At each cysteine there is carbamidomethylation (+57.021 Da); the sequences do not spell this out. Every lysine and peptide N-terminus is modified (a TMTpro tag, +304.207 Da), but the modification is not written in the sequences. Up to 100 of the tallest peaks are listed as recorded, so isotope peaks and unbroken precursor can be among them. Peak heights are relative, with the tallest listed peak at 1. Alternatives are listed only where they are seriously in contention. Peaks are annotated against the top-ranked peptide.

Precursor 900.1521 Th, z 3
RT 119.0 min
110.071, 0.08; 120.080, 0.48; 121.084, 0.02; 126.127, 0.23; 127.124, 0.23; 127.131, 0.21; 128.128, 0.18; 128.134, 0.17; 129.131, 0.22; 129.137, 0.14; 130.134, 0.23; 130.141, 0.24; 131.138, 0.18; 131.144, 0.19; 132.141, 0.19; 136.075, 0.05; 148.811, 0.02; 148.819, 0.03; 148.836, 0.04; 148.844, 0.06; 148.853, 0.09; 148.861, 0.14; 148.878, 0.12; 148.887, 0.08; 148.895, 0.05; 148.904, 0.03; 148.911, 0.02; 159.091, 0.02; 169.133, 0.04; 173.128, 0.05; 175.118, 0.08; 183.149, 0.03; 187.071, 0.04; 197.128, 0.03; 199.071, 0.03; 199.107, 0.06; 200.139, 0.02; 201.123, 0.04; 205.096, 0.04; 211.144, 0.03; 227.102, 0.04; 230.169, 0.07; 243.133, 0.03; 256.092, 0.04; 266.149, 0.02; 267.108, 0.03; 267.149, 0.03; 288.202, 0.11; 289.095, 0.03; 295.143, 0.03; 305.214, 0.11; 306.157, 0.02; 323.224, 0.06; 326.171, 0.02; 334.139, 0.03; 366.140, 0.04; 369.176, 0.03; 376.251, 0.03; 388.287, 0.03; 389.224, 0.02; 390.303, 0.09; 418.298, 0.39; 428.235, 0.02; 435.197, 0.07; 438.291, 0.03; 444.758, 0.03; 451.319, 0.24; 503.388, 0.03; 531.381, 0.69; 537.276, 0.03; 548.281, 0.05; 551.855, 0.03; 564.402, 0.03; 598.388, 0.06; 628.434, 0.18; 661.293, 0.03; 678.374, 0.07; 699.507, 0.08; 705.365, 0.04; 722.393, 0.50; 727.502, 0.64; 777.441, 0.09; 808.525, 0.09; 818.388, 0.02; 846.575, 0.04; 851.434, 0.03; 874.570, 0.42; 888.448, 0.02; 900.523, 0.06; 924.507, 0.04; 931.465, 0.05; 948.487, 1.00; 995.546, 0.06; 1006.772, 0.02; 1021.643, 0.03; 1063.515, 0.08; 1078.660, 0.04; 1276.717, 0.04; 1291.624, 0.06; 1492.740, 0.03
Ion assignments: H immonium (110.071) | F immonium (120.080) | F immonium isotope (121.084) | reporter (126.127) | reporter (127.124) | reporter (127.131) | reporter (128.128) | reporter (128.134) | reporter (129.131) | reporter (129.137) | reporter (130.134) | reporter (130.141) | reporter (131.138) | reporter (131.144) | reporter (132.141) | internal PV-CO (169.133) | internal SI-CO (173.128) | y1 (175.118) | internal LP-CO (183.149) | internal GE (187.071) | internal PV (197.128) | internal PE-CO (199.107) | internal SI (201.123) | internal FG (205.096) | internal LP (211.144) | internal PE (227.102) | internal IE (243.133) | internal HE (267.108) | internal FF-CO (267.149) | y2 (288.202) | internal FF (295.143) | tag ion (305.214) | internal PAH (306.157) | internal FGE (334.139) | a1 (390.303) | b1 (418.298) | internal EPAH (435.197) | a2 (503.388) | b2 (531.381) | y4-NH3 (537.276) | internal PVFFG (548.281) | b3 (628.434) | internal PEPAHE (661.293) | a4 (699.507) | y6-NH3 (705.365) | y6 (722.393) | b4 (727.502) | a5 (846.575) | y7 (851.434) | b5 (874.570) | y8-NH3 (931.465) | y8 (948.487) | b6 (1021.643) | y9 (1063.515) | b7 (1078.660) | b9-H2O (1276.717) | y11 (1291.624)
Suggested sequence: LLPVFFGESIEVDPEPAHEIR
Confidence in the match: secure, 99%
Molecular formula: C119[13C]7H193N27[15N]2O36
Calculated mass: 2697.4339 Da
Backbone bonds with an ion: 14 of 20
Source protein: Refilin-A (Rflna, Q7TS73)
Location: 74-94
Taxon: Mus musculus
Order taken from the database: E8-I10, E11-V12, P16-E19

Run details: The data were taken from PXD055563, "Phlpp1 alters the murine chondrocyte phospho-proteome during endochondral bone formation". In terms of species, the sample is from Mus musculus. Conditions of this sample: material: chondrocytes; extract: total protein (unenriched); fraction: 12. The digestion used trypsin. The peptides were measured on Orbitrap Fusion Lumos.